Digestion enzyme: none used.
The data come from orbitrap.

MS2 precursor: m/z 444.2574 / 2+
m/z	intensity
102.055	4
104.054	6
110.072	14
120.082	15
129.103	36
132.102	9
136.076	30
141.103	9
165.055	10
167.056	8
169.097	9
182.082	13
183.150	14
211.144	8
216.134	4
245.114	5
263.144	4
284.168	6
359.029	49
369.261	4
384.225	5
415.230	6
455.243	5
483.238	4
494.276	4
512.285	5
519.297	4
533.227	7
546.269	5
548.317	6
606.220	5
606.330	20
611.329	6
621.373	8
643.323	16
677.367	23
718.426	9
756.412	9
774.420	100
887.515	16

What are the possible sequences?
LPASKQML
Certainty: 99%

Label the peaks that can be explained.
{"imm(M)": 104.054, "y1": 132.102, "a2": 183.150, "b2": 211.144, "y2": 263.144, "PASK internal": 384.225, "ASKQ internal": 415.230, "PASKQ internal": 512.285, "y4": 519.297, "y5": 606.330, "PASKQM internal": 643.323, "y6": 677.367, "b7": 756.412, "y7": 774.420}

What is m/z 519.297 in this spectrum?
At m/z 519.297: y4, corresponding to the last 4 residues (KQML), charge 1+.

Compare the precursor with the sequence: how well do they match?
The theoretical value, m/z 444.2546, yields a relative error of +6.3 ppm.

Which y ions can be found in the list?
y1, y2, y4, y5, y6 and y7.

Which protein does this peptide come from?
Probable ATP-dependent RNA helicase DDX20 (DDX20, Q9UHI6), residues 233 to 240.